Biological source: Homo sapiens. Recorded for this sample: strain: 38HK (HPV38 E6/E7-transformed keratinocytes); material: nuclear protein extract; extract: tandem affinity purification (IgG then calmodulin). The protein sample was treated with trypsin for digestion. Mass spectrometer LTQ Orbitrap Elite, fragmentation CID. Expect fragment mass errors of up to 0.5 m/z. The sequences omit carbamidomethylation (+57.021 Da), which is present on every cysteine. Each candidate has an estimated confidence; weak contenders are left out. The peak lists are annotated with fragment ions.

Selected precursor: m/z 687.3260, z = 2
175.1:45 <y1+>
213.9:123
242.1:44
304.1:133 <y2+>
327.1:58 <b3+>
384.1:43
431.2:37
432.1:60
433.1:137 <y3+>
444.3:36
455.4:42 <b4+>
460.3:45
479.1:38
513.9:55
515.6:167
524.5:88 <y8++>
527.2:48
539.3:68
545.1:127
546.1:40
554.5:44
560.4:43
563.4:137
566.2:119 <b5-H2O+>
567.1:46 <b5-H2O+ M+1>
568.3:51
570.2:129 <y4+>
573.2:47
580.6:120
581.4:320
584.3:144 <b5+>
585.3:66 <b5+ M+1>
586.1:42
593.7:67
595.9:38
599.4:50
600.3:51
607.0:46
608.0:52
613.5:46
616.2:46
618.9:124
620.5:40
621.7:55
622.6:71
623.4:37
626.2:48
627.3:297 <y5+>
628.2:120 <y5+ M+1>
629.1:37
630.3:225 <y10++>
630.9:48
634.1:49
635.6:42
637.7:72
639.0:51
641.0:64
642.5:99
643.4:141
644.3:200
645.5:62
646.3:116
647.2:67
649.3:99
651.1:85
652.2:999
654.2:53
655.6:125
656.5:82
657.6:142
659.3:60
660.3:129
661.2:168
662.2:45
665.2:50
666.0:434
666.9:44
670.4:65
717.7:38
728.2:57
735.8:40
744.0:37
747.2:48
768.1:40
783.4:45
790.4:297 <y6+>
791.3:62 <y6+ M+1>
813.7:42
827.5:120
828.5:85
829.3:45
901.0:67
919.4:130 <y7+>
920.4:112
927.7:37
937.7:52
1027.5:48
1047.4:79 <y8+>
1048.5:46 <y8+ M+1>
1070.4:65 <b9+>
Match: [Carbamyl]-AVLQEYGHEER - 80% or anything else - 20%
Neutral mass: 1372.637 Da